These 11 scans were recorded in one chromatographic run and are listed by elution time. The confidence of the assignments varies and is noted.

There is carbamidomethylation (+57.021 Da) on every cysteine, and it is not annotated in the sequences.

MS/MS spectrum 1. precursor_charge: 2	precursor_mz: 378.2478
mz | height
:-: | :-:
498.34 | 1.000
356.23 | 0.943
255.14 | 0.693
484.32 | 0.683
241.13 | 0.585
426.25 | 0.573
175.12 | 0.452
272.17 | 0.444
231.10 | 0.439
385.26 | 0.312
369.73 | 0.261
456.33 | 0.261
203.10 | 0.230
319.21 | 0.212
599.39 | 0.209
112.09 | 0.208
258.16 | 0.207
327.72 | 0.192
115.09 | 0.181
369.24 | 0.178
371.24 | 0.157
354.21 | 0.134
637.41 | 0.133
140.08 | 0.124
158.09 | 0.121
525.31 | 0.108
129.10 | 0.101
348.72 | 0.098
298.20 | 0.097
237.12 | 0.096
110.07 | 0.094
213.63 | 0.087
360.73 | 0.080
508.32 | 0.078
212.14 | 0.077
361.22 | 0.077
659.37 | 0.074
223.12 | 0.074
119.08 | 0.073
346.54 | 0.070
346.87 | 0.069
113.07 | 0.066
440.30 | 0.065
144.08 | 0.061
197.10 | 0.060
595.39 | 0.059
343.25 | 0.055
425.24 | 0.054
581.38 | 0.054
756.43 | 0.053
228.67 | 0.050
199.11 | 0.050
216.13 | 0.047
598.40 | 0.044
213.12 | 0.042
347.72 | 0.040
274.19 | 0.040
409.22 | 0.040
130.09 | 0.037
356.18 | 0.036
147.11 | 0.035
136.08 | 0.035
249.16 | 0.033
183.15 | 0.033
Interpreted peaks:
175.12 y(1)+ +R
272.17 y(2)+ +P
484.32 b(5)+
581.38 b(6)+ +P
158.09 y(1)-NH3+
255.14 y(2)-NH3+
456.33 a(5)+
369.24 prec-H2O++
369.73 prec-NH3++
112.09 imm R-NH3
Peptide: GLGKKPR
Reliability: speculative
Other contenders: AGVKKPR (speculative)
More than one peptide fits the precursor and some of the fragments.

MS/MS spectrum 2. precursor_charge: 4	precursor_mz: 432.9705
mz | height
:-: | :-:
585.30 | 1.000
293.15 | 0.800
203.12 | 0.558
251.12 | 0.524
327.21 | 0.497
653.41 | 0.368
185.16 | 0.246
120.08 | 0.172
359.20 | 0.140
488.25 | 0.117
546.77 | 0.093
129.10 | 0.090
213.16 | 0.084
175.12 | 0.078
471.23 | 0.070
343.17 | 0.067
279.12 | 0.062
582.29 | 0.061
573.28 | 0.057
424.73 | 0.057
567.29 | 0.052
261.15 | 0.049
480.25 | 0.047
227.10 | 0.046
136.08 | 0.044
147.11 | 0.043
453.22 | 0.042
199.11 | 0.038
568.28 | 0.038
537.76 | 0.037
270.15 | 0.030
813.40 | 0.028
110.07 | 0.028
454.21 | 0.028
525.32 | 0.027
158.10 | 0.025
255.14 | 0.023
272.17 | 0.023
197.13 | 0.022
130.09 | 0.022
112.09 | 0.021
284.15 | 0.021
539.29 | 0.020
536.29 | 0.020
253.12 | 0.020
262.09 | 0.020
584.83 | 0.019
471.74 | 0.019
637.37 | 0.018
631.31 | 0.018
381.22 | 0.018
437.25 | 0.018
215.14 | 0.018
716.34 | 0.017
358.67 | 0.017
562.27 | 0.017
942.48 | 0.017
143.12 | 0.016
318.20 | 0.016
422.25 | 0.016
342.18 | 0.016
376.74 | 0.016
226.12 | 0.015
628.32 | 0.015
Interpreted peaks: no assignments
Peptide: unknown

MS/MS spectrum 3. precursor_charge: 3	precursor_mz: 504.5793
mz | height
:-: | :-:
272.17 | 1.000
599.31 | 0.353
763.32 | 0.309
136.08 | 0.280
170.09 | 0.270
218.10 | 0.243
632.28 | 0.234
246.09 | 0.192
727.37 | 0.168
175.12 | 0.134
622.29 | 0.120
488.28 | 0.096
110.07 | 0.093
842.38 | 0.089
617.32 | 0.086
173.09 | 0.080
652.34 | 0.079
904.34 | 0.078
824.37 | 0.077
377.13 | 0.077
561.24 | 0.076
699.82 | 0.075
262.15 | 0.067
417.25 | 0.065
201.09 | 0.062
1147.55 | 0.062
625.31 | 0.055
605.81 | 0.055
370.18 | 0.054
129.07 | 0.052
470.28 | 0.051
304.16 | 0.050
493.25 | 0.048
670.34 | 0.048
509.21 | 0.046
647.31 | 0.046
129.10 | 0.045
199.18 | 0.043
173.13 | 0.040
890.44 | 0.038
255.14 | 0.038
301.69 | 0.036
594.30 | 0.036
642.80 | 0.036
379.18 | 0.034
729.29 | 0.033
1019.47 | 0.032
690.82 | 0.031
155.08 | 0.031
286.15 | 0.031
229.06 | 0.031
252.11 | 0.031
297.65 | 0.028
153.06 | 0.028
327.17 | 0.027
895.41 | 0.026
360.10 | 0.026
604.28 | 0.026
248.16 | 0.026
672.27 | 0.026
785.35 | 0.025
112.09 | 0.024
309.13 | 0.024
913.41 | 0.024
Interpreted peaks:
175.12 y(1)+ +R
304.16 y(2)+ +E
417.25 y(3)+ +L
488.28 y(4)+ +A
599.31 y(5)+ +E[-18.0106]
670.34 y(6)+ +A
727.37 y(7)+ +G
890.44 y(8)+ +Y
1019.47 y(9)+ +E
1147.55 y(11)+ +GA
642.80 y(12)++ +H
699.82 y(14)++ +GG
493.25 b(6)+
622.29 b(7)+ +E
785.35 b(8)+ +Y
842.38 b(9)+ +G
913.41 b(10)+ +A
286.15 y(2)-H2O+
470.28 y(4)-H2O+
652.34 y(6)-H2O+
327.17 y(6)-NH3++
690.82 y(14)-H2O++
604.28 b(7)-H2O+
824.37 b(9)-H2O+
895.41 b(10)-H2O+
594.30 a(7)+
252.11 int(GGH)
309.13 int(GGHG)
110.07 imm H
112.09 imm R-NH3
136.08 imm Y
Peptide: IGGHGAEYGAE[-18.0106]ALER
Reliability: fair

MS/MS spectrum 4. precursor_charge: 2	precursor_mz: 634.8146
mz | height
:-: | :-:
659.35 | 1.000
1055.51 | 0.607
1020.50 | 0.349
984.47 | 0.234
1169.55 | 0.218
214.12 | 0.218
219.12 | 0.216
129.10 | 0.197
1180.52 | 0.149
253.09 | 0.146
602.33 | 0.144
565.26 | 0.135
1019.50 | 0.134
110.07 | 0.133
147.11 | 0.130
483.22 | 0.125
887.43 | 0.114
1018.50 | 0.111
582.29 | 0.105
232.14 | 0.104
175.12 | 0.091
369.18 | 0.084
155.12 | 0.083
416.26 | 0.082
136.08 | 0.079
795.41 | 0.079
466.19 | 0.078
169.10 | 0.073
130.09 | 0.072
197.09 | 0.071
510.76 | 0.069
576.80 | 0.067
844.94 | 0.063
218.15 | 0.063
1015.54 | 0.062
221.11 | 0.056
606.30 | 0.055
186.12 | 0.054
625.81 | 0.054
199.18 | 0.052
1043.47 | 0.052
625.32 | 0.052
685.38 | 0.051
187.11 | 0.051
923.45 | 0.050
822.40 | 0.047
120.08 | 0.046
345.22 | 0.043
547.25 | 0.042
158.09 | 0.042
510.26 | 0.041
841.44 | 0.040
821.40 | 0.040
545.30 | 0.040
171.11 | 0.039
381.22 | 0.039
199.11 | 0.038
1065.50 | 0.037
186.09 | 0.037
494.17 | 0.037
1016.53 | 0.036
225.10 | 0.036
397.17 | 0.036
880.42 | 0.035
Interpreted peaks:
175.12 y(1)+ +R
232.14 y(2)+ +G
345.22 y(3)+ +L
416.26 y(4)+ +A
545.30 y(5)+ +E
602.33 y(6)+ +G
659.35 y(7)+ +G
984.47 y(10)+ +D[-18.0106]EV
1055.51 y(11)+ +A
1169.55 y(12)+ +N
214.12 b(2)+ +VN
158.09 y(1)-NH3+
197.09 b(2)-NH3+
186.12 a(2)+
625.81 prec-H2O++
171.11 int(LG)
186.09 int(NA)
397.17 int(AD[-18.0106]EV)
Peptide: VNAD[-18.0106]EVGGEALGR
Reliability: tentative
Other contenders: VNADE[-18.0106]VGGEALGR (tentative)
The peaks do not settle the modification site.

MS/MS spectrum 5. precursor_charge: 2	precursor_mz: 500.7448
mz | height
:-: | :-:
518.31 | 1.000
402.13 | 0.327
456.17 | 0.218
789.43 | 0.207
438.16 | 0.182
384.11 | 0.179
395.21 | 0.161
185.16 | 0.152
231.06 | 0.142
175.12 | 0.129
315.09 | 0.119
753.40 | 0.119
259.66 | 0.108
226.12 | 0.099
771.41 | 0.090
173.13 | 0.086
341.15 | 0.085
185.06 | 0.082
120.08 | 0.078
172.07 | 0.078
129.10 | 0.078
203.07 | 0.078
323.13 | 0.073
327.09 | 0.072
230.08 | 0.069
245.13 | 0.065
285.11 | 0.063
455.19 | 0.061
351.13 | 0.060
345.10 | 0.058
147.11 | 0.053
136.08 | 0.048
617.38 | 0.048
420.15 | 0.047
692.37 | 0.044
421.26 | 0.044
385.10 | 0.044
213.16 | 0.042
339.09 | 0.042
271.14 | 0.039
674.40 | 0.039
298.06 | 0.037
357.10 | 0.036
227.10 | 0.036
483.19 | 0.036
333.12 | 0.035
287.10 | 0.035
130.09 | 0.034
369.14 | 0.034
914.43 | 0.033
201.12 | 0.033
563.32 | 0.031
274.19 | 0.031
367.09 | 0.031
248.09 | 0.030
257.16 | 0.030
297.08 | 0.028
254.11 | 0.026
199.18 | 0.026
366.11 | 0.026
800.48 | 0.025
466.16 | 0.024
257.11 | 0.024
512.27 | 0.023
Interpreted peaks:
175.12 y(1)+ +R
274.19 y(2)+ +V
421.26 y(3)+ +F
518.31 y(4)+ +P
259.66 y(4)++
617.38 y(5)+ +V
674.40 y(6)+ +G
327.09 b(3)+ +D[-18.0106]DN
384.11 b(4)+ +G
483.19 b(5)+ +V
257.16 y(2)-NH3+
771.41 y(7)-NH3+
366.11 b(4)-H2O+
367.09 b(4)-NH3+
466.16 b(5)-NH3+
185.06 a(2)+
455.19 a(5)+
271.14 int(NGV)
287.10 int(DNG)
120.08 imm F
Peptide: D[-18.0106]DNGVPFVR
Reliability: speculative
Other contenders: DD[-18.0106]NGVPFVR (speculative)
The peaks do not settle the modification site.

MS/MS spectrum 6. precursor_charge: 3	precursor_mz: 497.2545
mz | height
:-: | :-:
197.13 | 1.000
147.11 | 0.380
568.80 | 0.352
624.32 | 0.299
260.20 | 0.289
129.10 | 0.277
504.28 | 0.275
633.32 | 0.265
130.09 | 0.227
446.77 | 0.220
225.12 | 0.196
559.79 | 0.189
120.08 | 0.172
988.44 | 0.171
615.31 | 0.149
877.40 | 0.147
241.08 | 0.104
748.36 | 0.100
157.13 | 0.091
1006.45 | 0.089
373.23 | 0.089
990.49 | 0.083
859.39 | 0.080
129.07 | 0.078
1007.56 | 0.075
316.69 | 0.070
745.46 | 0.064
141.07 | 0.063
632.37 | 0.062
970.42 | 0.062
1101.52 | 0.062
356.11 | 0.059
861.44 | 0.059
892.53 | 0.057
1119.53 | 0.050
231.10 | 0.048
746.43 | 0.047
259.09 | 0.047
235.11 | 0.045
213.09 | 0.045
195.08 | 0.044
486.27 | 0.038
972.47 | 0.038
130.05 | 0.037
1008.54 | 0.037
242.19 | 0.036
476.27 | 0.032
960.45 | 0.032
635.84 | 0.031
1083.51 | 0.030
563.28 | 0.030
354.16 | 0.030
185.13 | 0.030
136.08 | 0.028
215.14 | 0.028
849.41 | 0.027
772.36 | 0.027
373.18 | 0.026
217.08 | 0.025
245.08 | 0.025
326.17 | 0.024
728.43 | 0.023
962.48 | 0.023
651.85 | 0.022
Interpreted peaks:
147.11 y(1)+ +K
260.20 y(2)+ +L
476.27 y(4)+ +SE
632.37 y(5)+ +R
316.69 y(5)++
745.46 y(6)+ +I
373.23 y(6)++
892.53 y(7)+ +F
446.77 y(7)++
1007.56 y(8)+ +D
504.28 y(8)++
559.79 y(9)++ +E[-18.0106]
624.32 y(10)++ +E
1101.52 b(9)+
129.10 y(1)-H2O+
130.09 y(1)-NH3+
242.19 y(2)-H2O+
728.43 y(6)-NH3+
615.31 y(10)-H2O++
225.12 b(2)-H2O+
354.16 b(3)-H2O+
1083.51 b(9)-H2O+
215.14 a(2)+
213.09 int(EE[-18.0106]-CO)
217.08 int(SE)
241.08 int(EE[-18.0106])
356.11 int(EE[-18.0106]D)
373.18 int(RSE)
486.27 int(IRSE)
120.08 imm F
Peptide: ELEE[-18.0106]DFIRSELK
Reliability: speculative
Other contenders: ELE[-18.0106]EDFIRSELK (speculative); E[-18.0106]LEEDFIRSELK (speculative)
The peaks do not settle the modification site.

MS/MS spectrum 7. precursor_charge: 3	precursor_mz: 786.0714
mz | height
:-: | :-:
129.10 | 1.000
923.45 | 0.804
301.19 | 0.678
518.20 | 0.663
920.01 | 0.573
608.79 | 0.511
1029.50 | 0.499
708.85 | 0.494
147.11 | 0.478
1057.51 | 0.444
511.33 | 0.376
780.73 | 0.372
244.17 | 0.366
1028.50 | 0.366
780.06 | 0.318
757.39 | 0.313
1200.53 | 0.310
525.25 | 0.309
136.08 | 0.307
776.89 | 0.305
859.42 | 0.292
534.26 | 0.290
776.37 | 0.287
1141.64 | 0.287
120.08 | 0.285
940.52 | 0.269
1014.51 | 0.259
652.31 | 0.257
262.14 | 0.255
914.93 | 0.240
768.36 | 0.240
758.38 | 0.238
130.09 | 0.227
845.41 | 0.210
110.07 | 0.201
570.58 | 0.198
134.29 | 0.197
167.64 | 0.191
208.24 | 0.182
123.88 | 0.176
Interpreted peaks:
147.11 y(1)+ +K
244.17 y(2)+ +P
301.19 y(3)+ +G
511.33 y(5)+ +PI
940.52 y(9)+
920.01 y(17)++
518.20 b(4)+
608.79 b(10)++
652.31 b(11)++ +S
708.85 b(12)++ +L
859.42 b(15)++ +PGF
923.45 b(16)++ +Q
129.10 y(1)-H2O+
130.09 y(1)-NH3+
914.93 b(16)-NH3++
780.06 prec-H2O+++
120.08 imm F
Peptide: RMDDQRVTVN[+0.9840]SLPGFQPIGPK
Reliability: good
Other contenders: RMDDQ[+0.9840]RVTVNSLPGFQPIGPK (speculative)
The peaks do not settle the modification site.

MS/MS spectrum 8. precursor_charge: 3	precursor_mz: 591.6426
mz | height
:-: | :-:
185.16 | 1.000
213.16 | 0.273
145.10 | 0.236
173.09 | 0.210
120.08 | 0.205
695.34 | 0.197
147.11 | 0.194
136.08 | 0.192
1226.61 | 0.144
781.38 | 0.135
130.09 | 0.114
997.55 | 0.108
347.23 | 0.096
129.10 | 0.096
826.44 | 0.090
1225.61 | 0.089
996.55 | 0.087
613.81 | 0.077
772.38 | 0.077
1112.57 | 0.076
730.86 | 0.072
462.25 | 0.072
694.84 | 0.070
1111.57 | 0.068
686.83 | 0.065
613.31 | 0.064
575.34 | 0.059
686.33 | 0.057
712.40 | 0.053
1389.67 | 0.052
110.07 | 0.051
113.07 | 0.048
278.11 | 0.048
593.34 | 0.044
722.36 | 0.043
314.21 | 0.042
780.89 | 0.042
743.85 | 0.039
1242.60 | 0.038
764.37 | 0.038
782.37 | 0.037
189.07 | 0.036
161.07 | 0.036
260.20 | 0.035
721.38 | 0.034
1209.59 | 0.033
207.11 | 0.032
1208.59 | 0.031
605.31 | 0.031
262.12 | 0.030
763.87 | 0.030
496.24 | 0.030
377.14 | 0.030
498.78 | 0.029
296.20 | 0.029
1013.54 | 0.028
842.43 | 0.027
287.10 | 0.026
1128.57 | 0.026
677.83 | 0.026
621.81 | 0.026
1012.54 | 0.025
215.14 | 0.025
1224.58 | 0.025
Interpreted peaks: no assignments
Peptide: unassigned

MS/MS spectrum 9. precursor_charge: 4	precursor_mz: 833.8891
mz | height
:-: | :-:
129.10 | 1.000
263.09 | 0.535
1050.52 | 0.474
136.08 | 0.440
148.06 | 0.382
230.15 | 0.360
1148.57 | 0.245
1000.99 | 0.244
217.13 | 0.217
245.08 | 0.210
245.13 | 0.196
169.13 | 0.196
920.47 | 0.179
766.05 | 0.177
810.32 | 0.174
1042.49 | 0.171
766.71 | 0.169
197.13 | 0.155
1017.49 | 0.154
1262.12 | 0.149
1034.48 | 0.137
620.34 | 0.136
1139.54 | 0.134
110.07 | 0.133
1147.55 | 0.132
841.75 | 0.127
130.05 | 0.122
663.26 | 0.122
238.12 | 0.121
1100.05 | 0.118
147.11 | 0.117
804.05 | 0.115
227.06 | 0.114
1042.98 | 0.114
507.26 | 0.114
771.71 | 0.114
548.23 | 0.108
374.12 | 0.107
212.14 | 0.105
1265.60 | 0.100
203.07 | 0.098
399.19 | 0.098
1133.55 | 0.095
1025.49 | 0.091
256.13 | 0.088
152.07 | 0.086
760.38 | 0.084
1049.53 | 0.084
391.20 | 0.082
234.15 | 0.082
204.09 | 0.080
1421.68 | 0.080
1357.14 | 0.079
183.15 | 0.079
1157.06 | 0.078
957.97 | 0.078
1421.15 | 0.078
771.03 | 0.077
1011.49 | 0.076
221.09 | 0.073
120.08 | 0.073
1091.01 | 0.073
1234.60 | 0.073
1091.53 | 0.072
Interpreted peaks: no assignments
Peptide: none found

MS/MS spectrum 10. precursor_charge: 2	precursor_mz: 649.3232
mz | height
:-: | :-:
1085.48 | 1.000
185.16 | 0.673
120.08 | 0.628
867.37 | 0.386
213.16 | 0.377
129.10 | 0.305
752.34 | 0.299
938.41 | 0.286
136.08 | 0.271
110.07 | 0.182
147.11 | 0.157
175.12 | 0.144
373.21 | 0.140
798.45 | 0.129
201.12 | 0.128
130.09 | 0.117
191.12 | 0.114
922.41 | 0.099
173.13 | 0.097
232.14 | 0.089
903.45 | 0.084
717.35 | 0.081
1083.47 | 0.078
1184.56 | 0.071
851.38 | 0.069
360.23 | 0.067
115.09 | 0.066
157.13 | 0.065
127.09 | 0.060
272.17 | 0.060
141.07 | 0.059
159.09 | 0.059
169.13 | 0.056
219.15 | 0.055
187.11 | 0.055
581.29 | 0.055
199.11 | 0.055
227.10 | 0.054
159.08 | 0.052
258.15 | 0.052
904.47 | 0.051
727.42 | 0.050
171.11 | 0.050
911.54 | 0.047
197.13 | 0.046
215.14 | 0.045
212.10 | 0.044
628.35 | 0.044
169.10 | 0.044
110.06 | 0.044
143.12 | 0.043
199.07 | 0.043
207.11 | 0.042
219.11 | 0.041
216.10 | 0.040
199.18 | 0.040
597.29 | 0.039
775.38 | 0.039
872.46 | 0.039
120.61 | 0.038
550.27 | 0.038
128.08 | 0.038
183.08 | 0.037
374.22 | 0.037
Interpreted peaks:
175.12 y(1)+ +R
232.14 y(2)+ +G
581.29 y(4)+ +FW[+15.9949]
752.34 y(6)+ +GN
867.37 y(7)+ +D
938.41 y(8)+ +A
1085.48 y(9)+ +F
1184.56 y(10)+ +V
213.16 b(2)+ +IV
360.23 b(3)+ +F
717.35 b(7)+
185.16 a(2)+
191.12 int(FA-CO)
219.11 int(FA)
120.08 imm F
159.09 imm W
Peptide: IVFADGNFW[+15.9949]GR
Reliability: tentative

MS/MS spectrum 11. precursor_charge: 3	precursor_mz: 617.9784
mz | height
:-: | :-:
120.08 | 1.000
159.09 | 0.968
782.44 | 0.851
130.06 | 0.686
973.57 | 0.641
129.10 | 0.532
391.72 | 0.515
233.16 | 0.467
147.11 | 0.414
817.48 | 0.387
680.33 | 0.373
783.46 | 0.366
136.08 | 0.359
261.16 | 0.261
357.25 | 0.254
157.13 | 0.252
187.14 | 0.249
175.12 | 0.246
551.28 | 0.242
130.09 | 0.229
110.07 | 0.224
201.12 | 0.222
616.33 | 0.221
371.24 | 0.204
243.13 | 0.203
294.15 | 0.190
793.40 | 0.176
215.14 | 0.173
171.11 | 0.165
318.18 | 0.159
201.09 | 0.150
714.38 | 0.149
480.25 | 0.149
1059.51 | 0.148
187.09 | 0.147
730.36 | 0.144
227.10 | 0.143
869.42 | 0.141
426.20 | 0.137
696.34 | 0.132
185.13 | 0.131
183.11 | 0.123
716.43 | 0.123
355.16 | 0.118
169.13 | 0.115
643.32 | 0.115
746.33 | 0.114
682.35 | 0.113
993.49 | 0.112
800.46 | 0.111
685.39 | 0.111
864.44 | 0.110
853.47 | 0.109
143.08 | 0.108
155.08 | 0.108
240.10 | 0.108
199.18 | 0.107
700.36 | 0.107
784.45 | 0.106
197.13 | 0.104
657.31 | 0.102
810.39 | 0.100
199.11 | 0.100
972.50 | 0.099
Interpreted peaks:
147.11 y(1)+ +K
294.15 y(2)+ +M[+15.9949]
480.25 y(4)+ +SV
551.28 y(5)+ +A
680.33 y(6)+ +E
793.40 y(7)+ +I
864.44 y(8)+ +A
993.49 y(9)+ +E
215.14 b(2)+ +TI
371.24 b(3)+ +R
1059.51 b(9)+
730.36 b(13)++
129.10 y(1)-H2O+
130.09 y(1)-NH3+
616.33 y(6)-CH4SO+
810.39 y(14)-H2O++
197.13 b(2)-H2O+
187.14 a(2)+
Peptide: TIRPM[+31.9898]DIEAIEASVM[+15.9949]K
Reliability: good

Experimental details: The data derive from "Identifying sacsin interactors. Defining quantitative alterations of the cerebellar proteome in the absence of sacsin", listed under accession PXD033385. Species in the dataset: Homo sapiens and Mus musculus. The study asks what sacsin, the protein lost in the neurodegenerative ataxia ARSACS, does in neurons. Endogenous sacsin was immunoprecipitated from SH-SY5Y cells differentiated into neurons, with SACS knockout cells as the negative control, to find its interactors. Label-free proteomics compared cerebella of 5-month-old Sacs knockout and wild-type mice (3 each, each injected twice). Sample conditions: strain: C57BL/6; material: cerebellum; genotype: wild type; extract: whole tissue lysate (8 M urea); method: Orbitrap Exploris 480. Enzyme: trypsin. Peptides were fragmented with HCD.